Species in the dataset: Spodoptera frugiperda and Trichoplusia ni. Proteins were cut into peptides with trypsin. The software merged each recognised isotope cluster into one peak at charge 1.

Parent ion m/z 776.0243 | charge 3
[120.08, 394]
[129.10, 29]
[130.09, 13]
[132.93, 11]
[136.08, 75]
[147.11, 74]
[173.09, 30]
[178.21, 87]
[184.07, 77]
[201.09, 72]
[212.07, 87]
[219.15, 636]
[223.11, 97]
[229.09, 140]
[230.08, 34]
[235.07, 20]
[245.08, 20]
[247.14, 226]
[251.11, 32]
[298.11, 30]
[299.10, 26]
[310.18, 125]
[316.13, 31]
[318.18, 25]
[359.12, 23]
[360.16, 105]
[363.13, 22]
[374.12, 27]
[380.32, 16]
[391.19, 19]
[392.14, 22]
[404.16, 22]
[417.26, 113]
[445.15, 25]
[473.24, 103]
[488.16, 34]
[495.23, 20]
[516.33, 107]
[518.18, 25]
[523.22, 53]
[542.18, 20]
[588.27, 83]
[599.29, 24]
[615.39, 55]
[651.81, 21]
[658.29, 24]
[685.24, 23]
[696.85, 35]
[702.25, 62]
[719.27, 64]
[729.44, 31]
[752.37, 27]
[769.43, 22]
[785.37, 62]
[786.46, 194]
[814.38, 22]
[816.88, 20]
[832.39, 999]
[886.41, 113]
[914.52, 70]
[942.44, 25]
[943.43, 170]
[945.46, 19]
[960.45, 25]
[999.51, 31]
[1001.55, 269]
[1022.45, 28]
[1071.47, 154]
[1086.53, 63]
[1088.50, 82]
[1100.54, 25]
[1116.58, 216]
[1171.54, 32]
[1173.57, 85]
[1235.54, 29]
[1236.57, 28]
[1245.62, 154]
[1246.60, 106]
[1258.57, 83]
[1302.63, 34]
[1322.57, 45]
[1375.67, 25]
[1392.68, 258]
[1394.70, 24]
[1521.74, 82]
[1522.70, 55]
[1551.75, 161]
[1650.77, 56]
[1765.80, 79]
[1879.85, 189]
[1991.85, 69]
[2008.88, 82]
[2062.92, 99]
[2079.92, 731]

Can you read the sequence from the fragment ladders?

A precursor at m/z 776.0243 with charge 3+ means a neutral mass of 2325.051 Da.

The y series is read from the C-terminus and starts from water plus a proton (19.018):
y1 147.11: +128.09 = K
y3 417.26: +270.15 = a gap that fits N + R (order open)
y4 516.33: +99.07 = V
y5 615.39: +99.06 = V
y6 729.44: +114.05 = N
y7 786.46: +57.02 = G
y8 914.52: +128.06 = Q
y9 1001.55: +87.03 = S
y10 1116.58: +115.03 = D
y11 1245.62: +129.04 = E
y12 1392.68: +147.06 = F
y13 1521.74: +129.06 = E
y14 1650.77: +129.03 = E
y15 1765.80: +115.03 = D
y16 1879.85: +114.05 = N
y17 2008.88: +129.03 = E
y18 2079.92: +71.04 = A
Difference between MH+ and the last y ion: 246.14 = a gap that fits F + V (order open)

Reading from the N-terminal end, the b series starts at a proton (1.007):
b2 247.14: +246.13 = a gap that fits F + V (order open)
b3 318.18: +71.04 = A

Sequence with mass gaps: <gap 246.13>AENDEEFEDSQGNVV<gap 270.15>K.

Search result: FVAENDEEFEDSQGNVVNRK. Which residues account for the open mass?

- FV: calculated 246.137, observed 246.13
- NR: calculated 270.144, observed 270.15
The whole peptide comes to 2325.051 Da, against 2325.051 measured.

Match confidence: secure, 99%
Interpreted peaks:
immonium F: 120.08
y1-H2O: 129.10
y1-NH3: 130.09
y1: 147.11
internal AE-CO: 173.09
internal AE: 201.09
a2: 219.15
internal ND: 230.08
internal DE: 245.08
b2: 247.14
b3: 318.18
internal DEE: 374.12
internal FED: 392.14
y3: 417.26
internal ENDE: 488.16
y4: 516.33
y5: 615.39
y12++: 696.85
y6: 729.44
y13-H2O++: 752.37
y7-NH3: 769.43
y7: 786.46
y14-H2O++: 816.88
y8: 914.52
y9: 1001.55
y10: 1116.58
y11: 1245.62
y12-NH3: 1375.67
y12: 1392.68
y13: 1521.74
y14: 1650.77
y15: 1765.80
y16: 1879.85
y17-NH3: 1991.85
y17: 2008.88
y18: 2079.92